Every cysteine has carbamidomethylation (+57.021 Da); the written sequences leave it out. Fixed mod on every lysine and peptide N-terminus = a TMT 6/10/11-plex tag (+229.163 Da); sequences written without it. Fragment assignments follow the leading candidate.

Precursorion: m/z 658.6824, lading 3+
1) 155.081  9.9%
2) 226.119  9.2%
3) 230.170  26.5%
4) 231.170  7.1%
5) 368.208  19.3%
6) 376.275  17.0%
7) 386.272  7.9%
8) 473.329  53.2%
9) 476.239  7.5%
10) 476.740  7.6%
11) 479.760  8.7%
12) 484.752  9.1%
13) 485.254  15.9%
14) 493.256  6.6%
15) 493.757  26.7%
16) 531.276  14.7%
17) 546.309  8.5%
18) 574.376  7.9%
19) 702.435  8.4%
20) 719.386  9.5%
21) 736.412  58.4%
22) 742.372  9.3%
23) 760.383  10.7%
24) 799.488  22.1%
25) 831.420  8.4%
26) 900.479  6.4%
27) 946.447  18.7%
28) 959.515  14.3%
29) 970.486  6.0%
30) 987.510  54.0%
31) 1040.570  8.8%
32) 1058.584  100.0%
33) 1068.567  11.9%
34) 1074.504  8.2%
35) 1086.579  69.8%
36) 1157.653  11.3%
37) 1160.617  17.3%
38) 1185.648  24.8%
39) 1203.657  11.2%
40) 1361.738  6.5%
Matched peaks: 376.275 = y1 +K; 473.329 = y2 +P; 574.376 = y3 +T; 702.435 = y5 +GA; 799.488 = y6 +P; 531.276 = b2 +WD; 760.383 = b4 +QT; 831.420 = b5 +A; 946.447 = b6 +D; 1074.504 = b7 +Q; 742.372 = b4-H2O; 226.119 = int(PGA); 230.170 = cleaved tag
Peptide call: WDQTADQTPGATPK (99%)
Elemental formula: C81[13C]8H138N20[15N]2O28 | Monoisotopic mass: 1973.0260 Da | Error: -0.3 ppm | Intensity explained: 28% | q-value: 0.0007 | Protein: Splicing factor 3B subunit 1 (SF3B1, O75533) | Protein positions: 200-213 | Protein's organism: Homo sapiens | Precursor neutral mass: 1973.025 Da | Order not fixed by the main ion series: W1-D2, Q3-T4, G10-A11

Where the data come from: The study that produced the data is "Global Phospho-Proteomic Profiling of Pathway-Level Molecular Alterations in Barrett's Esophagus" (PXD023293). The specimen is from Homo sapiens. Recorded for this sample: material: esophageal biopsy; multiplexed: Barrett's esophagus, paired adjacent normal and non-Barrett's control biopsies. Protease used: trypsin. Instrument = Q Exactive HF-X. The software merged each recognised isotope cluster into one peak at charge 1.